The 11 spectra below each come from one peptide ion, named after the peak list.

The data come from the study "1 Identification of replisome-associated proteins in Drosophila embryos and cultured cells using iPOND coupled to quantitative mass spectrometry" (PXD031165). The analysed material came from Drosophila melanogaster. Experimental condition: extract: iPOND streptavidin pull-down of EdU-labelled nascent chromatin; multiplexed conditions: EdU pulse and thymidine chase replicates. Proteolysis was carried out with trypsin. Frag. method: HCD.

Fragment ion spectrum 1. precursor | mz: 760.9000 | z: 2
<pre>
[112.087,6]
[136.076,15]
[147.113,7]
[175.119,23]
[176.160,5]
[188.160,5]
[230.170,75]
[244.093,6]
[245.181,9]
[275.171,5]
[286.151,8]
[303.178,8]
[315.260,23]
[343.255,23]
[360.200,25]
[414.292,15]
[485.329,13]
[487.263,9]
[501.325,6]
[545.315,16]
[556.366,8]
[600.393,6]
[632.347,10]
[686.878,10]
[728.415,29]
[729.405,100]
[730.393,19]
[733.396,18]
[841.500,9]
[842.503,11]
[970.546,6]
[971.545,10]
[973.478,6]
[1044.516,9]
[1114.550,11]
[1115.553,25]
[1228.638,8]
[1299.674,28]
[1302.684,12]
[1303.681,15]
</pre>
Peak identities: 112.087: immonium R-NH3 | 175.119: y(1) | 230.170: whole tag | 244.093: internal AGD | 286.151: y(2)-NH3 | 303.178: y(2) | 315.260: a(1) | 343.255: b(1) | 414.292: b(2) | 485.329: b(3) | 487.263: y(4)-CH4SO | 556.366: b(4) | 728.415: b(6) | 841.500: b(7) | 970.546: b(8) | 1114.550: y(11)-CH4SO
Sequences that fit: {"[TMT6plex]-IAAAGDLETM[Oxidation]QR": "99%"}

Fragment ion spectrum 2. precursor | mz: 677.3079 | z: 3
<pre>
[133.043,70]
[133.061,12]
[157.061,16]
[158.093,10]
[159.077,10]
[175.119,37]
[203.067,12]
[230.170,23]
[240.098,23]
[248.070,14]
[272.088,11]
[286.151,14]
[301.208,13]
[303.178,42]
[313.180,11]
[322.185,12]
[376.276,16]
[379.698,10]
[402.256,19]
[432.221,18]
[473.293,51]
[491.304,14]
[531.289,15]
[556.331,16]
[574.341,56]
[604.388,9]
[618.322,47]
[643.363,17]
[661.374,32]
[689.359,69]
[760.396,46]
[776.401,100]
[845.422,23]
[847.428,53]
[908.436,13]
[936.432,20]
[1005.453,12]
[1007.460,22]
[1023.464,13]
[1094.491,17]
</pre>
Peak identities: 133.043: immonium C(cam) | 158.093: y(1)-NH3 | 159.077: internal SA | 175.119: y(1) | 203.067: internal SD | 230.170: whole tag | 248.070: internal C[Carbamidomethyl]S | 286.151: y(2)-NH3 | 301.208: b(1) | 303.178: y(2) | 402.256: b(2) | 432.221: y(3) | 473.293: b(3) | 531.289: y(4) | 556.331: b(4)-H2O | 574.341: b(4) | 618.322: y(5) | 643.363: b(5)-H2O | 661.374: b(5) | 689.359: y(6) | 760.396: y(7) | 776.401: b(6) | 847.428: y(8) | 908.436: a(7) | 936.432: b(7) | 1005.453: b(8)-H2O | 1007.460: y(9) | 1023.464: b(8) | 1094.491: y(10)
Sequences that fit: {"[TMT6plex]-ATATSDC[Carbamidomethyl]SC[Carbamidomethyl]SAASVEQR": "99%"}

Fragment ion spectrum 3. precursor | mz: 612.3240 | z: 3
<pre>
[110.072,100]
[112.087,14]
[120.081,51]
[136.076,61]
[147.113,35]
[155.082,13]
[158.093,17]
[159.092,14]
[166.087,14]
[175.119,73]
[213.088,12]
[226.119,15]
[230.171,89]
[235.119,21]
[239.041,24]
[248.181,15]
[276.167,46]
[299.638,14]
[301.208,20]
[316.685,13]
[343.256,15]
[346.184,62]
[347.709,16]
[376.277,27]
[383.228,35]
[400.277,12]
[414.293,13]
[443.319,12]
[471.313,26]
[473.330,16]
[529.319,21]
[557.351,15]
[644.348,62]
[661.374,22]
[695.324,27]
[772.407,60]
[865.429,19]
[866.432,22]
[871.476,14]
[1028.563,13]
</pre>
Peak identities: 110.072: immonium H | 112.087: immonium R-NH3 | 158.093: y(1)-NH3 | 175.119: y(1) | 230.171: whole tag | 235.119: internal PH | 299.638: y(5)^2 | 343.256: b(1) | 346.184: y(3) | 400.277: b(2) | 529.319: b(3) | 644.348: b(4) | 695.324: y(6) | 772.407: b(5) | 865.429: y(8) | 871.476: b(6)
Sequences that fit: {"[TMT6plex]-LGEDQVVGLPHDGNR": "99%"}

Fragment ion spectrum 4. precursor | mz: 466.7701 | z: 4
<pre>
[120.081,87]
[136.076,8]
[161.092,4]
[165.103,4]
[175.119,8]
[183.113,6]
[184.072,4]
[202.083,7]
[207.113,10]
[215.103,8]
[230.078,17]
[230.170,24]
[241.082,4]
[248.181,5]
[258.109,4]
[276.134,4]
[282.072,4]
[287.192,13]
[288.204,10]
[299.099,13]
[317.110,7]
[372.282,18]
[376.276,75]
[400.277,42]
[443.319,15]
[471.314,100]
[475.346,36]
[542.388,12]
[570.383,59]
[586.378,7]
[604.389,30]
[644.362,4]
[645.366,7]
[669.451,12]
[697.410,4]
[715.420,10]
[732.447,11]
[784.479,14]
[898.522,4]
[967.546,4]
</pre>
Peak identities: 120.081: immonium F | 184.072: internal NS-H2O | 202.083: internal NS | 215.103: internal VD | 230.078: internal DN | 230.170: whole tag | 258.109: internal QE | 276.134: internal FQ | 287.192: b(1) | 299.099: internal DNS-H2O | 317.110: internal DNS | 372.282: a(2) | 376.276: y(1) | 400.277: b(2) | 443.319: a(3) | 471.314: b(3) | 475.346: y(2) | 542.388: a(4) | 570.383: b(4) | 586.378: y(3)-H2O | 604.389: y(3) | 669.451: b(5) | 715.420: y(4)-NH3 | 732.447: y(4) | 784.479: b(6) | 898.522: b(7) | 967.546: b(8)-H2O
Sequences that fit: {"[TMT6plex]-GLAVVDNSFQEVK[TMT6plex]": "99%"}

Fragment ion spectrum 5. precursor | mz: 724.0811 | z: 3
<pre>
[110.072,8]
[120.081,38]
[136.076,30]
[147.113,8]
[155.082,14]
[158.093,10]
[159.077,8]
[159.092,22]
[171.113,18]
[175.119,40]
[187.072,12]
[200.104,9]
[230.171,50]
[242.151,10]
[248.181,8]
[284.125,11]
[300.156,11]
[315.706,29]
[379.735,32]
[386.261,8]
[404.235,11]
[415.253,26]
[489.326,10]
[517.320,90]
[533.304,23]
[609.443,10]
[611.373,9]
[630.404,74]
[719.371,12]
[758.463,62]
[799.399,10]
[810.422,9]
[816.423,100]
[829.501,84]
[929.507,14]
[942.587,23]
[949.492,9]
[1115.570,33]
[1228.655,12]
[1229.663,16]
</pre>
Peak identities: 155.082: internal PG | 158.093: y(1)-NH3 | 159.077: internal GT | 171.113: internal LG | 175.119: y(1) | 187.072: internal GE | 200.104: internal QA | 230.171: whole tag | 242.151: internal IQ | 284.125: internal PGE | 300.156: internal LGE | 404.235: b(2) | 489.326: a(3) | 517.320: b(3) | 533.304: y(5) | 630.404: b(4) | 719.371: y(7) | 758.463: b(5) | 799.399: y(8)-NH3 | 816.423: y(8) | 829.501: b(6) | 929.507: y(9) | 942.587: b(7) | 1115.570: y(11) | 1228.655: y(12) | 1229.663: y(12) iso1
Sequences that fit: {"[TMT6plex]-SSLIQAILGELPGESGTLR": "99%"}

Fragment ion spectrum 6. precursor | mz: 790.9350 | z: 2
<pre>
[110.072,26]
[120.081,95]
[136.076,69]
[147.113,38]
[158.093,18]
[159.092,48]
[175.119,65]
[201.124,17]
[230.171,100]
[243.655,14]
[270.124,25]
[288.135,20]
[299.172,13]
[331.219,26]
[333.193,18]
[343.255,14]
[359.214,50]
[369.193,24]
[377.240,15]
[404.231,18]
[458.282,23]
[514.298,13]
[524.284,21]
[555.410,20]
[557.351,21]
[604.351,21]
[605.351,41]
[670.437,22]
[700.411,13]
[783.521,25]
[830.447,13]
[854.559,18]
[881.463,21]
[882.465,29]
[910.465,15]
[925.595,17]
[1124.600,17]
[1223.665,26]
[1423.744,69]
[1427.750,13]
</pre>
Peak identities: 120.081: immonium F | 158.093: y(1)-NH3 | 175.119: y(1) | 230.171: whole tag | 299.172: internal GQL | 331.219: a(1) | 359.214: b(1) | 458.282: b(2) | 605.351: b(3) | 700.411: y(6) | 881.463: b(5)
Sequences that fit: {"[TMT6plex]-EVFFELNGQLR": "99%"}

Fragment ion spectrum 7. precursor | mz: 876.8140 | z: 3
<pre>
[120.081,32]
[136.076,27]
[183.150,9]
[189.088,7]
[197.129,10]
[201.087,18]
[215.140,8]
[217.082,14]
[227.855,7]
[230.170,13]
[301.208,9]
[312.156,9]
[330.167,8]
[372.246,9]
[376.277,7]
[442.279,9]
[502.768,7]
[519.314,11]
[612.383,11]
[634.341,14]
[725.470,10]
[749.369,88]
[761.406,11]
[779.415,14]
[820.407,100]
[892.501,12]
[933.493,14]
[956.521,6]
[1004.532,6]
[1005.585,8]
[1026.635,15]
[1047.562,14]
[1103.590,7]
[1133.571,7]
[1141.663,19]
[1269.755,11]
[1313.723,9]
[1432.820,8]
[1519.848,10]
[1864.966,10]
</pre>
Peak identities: 120.081: immonium F | 136.076: immonium Y | 230.170: whole tag | 442.279: y(4) | 761.406: b(5)-H2O | 779.415: b(5) | 892.501: b(6) | 956.521: y(9) | 1005.585: b(7) | 1103.590: y(10) | 1313.723: y(12)
Sequences that fit: {"[TMT6plex]-DVTFSIIYFPLFATLNDLGPR": "90%"}

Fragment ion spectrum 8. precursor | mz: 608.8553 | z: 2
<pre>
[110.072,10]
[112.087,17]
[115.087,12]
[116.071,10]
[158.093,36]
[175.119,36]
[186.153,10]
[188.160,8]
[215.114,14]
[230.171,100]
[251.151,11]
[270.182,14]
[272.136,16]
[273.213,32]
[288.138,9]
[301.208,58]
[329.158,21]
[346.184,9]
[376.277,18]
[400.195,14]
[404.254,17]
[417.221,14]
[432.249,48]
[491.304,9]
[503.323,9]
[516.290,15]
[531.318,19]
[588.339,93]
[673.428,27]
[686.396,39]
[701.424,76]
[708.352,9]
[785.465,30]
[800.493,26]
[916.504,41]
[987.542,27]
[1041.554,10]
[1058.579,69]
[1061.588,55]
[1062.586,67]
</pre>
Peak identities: 112.087: immonium R-NH3 | 158.093: y(1)-NH3 | 175.119: y(1) | 215.114: y(2)-NH3 | 230.171: whole tag | 270.182: internal VGI | 272.136: y(3)-NH3 | 273.213: a(1) | 288.138: internal MVG | 301.208: b(1) | 329.158: y(4)-NH3 | 346.184: y(4) | 400.195: y(5)-NH3 | 404.254: a(2) | 417.221: y(5) | 432.249: b(2) | 503.323: a(3) | 516.290: y(6) | 531.318: b(3) | 588.339: b(4) | 673.428: a(5) | 686.396: y(8) | 701.424: b(5) | 785.465: y(9) | 800.493: b(6) | 916.504: y(10)
Sequences that fit: {"[TMT6plex]-AMVGIVAGGGR": "99%"}

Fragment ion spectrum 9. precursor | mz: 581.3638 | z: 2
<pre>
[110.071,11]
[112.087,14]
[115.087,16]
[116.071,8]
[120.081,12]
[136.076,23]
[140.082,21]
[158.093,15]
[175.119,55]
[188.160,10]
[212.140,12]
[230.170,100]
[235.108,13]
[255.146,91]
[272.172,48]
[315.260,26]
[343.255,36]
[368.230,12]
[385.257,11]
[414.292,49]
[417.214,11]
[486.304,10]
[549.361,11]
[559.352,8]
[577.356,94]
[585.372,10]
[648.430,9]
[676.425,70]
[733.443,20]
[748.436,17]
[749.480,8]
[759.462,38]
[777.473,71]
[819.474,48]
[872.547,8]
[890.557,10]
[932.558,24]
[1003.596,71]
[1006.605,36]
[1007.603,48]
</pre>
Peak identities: 112.087: immonium R-NH3 | 136.076: immonium Y | 158.093: y(1)-NH3 | 175.119: y(1) | 230.170: whole tag | 235.108: internal AY | 255.146: y(2)-NH3 | 272.172: y(2) | 315.260: a(1) | 343.255: b(1) | 368.230: y(3)-NH3 | 385.257: y(3) | 414.292: b(2) | 486.304: y(4) | 549.361: a(3) | 577.356: b(3) | 585.372: y(5) | 648.430: a(4) | 676.425: b(4) | 748.436: y(6) | 749.480: a(5) | 759.462: b(5)-H2O | 777.473: b(5) | 819.474: y(7) | 872.547: b(6)-H2O | 890.557: b(6)
Sequences that fit: {"[TMT6plex]-LAYVTLPR": "99%"}

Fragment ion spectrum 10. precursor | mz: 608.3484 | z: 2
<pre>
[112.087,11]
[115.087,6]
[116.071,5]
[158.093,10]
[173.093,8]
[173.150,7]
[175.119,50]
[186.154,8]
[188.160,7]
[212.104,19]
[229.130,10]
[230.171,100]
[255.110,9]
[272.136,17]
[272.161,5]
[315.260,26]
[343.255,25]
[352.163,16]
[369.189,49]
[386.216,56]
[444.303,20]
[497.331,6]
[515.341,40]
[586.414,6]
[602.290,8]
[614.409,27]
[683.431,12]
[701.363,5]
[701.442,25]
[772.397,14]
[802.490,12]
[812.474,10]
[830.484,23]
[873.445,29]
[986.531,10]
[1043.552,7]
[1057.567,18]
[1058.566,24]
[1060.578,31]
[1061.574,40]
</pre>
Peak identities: 112.087: immonium R-NH3 | 158.093: y(1)-NH3 | 173.093: internal TA | 175.119: y(1) | 212.104: internal PN | 230.171: whole tag | 272.136: y(2)-NH3 | 272.161: internal TAV | 315.260: a(1) | 343.255: b(1) | 369.189: y(3)-NH3 | 386.216: y(3) | 444.303: b(2) | 497.331: b(3)-H2O | 515.341: b(3) | 586.414: a(4) | 602.290: y(5) | 614.409: b(4) | 683.431: b(5)-H2O | 701.363: y(6) | 701.442: b(5) | 772.397: y(7) | 802.490: a(6) | 812.474: b(6)-H2O | 830.484: b(6) | 873.445: y(8)
Sequences that fit: {"[TMT6plex]-ITAVSEPNR": "99%"}

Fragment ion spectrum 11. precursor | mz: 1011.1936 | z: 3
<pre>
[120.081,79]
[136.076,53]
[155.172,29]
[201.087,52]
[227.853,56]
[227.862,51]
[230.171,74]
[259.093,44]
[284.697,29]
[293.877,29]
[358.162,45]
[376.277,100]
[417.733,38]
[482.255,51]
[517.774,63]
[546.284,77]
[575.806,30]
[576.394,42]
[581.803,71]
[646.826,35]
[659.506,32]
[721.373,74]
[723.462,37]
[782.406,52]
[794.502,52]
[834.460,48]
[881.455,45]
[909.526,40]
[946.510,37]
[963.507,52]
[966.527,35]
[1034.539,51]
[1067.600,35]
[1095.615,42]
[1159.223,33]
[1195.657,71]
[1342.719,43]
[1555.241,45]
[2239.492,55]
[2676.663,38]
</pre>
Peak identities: 120.081: immonium F | 230.171: whole tag | 358.162: internal EEV | 376.277: y(1) | 576.394: y(3) | 721.373: b(5) | 723.462: y(4) | 794.502: y(5) | 834.460: b(6) | 909.526: y(6) | 963.507: b(7) | 1034.539: b(8) | 1067.600: y(8) | 1195.657: y(10) | 1342.719: y(11)
Sequences that fit: {"[TMT6plex]-GFESALEAGAEEVAVFGAASDAFSLK[TMT6plex]": "90%"}